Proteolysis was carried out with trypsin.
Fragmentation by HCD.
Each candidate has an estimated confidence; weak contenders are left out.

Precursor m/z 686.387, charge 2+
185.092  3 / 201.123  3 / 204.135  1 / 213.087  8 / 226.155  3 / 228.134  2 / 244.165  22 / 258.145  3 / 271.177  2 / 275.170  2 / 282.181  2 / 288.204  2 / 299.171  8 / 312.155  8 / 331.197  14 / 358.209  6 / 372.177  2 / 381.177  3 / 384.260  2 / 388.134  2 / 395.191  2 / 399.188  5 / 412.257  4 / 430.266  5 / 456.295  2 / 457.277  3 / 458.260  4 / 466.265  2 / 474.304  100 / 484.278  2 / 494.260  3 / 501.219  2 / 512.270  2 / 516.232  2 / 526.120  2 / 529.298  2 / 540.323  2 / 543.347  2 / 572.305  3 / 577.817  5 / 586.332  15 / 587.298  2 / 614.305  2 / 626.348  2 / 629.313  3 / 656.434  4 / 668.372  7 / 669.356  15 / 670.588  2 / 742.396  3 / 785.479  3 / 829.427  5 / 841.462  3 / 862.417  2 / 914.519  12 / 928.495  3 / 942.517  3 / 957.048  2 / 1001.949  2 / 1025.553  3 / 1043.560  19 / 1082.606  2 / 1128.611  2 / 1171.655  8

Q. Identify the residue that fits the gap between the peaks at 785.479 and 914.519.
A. With a residue mass of 129.043, glutamate (E) matches the gap of 129.040.

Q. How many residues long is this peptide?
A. Length: 12 residues.

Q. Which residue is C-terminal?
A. K, that is, lysine.

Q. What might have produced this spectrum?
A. SLKEEELIVSPK 99%

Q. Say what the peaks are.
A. 201.12 -> b2, 226.16 -> y2-H2O, 244.17 -> y2, 331.20 -> y3, 372.18 -> int. EEL, 388.13 -> int. EEE, 412.26 -> y4-H2O, 430.27 -> y4, 458.26 -> b4, 501.22 -> int. EEEL, 516.23 -> int. KEEE, 543.35 -> y5, 577.82 -> y10-NH3++, 586.33 -> y10++, 587.30 -> b5, 656.43 -> y6, 785.48 -> y7, 829.43 -> b7, 914.52 -> y8, 942.52 -> b8, 1025.55 -> y9-H2O, 1043.56 -> y9, 1128.61 -> b10, 1171.66 -> y10